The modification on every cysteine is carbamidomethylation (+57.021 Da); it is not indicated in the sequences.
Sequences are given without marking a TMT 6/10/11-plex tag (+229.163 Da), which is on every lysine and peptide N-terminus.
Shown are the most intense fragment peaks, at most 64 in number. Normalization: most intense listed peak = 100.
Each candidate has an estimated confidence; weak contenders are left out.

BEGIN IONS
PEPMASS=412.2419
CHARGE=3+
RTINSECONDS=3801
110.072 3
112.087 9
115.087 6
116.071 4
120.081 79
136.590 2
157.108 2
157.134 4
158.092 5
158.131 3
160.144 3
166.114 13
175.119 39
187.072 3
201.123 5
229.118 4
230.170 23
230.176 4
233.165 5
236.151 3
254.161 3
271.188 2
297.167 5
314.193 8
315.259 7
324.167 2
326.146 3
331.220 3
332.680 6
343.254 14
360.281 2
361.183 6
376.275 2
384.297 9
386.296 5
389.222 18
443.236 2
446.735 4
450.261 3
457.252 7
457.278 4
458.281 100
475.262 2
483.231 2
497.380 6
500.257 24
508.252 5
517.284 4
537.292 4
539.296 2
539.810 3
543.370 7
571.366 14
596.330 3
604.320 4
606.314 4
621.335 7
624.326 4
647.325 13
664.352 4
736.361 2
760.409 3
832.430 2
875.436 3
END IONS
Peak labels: 458.281 is b2 | 120.081 is imm(F) | 175.119 is y1 | 500.257 is y4-NH3 | 230.170 is intact tag | 389.222 is y6(2+) | 343.254 is b1 | 571.366 is b3 | 166.114 is y2(2+) | 647.325 is y5-NH3 | 112.087 is imm(R-NH3) | 314.193 is y2-NH3 | 315.259 is a1 | 543.370 is a3 | 332.680 is y5(2+) | 158.092 is y1-NH3 | 201.123 is internal-DL-CO | 229.118 is internal-DL | 517.284 is y4 | 446.735 is y7(2+) | 664.352 is y5 | 187.072 is internal-GE | 875.436 is y7-NH3 | 331.220 is y2 | 760.409 is y6-NH3 | 157.108 is y1-H2O | 324.167 is y5-NH3(2+) | 443.236 is y3-NH3
Possible sequences:
1) LDLFGERR	almost certain
Mods: only the fixed ones
Formula: C52[13C]4H92N15[15N]O15
Error: +0.5 ppm
From protein: Mitochondrial intermediate peptidase (MIPEP, Q99797)
Residues: 56-63
Taxon: Homo sapiens

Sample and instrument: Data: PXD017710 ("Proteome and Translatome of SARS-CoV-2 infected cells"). This sample is of Homo sapiens origin. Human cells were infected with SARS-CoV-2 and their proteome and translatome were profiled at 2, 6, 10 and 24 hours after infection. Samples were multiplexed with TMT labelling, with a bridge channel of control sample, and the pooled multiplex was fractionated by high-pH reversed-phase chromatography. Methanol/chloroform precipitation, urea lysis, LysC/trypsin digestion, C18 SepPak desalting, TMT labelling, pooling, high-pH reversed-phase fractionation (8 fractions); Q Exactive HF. Recorded for this sample: run type: fraction series; material: cells; fraction: 6. The proteins had been digested by trypsin. Mass spectrometer Q Exactive HF, fragmentation HCD.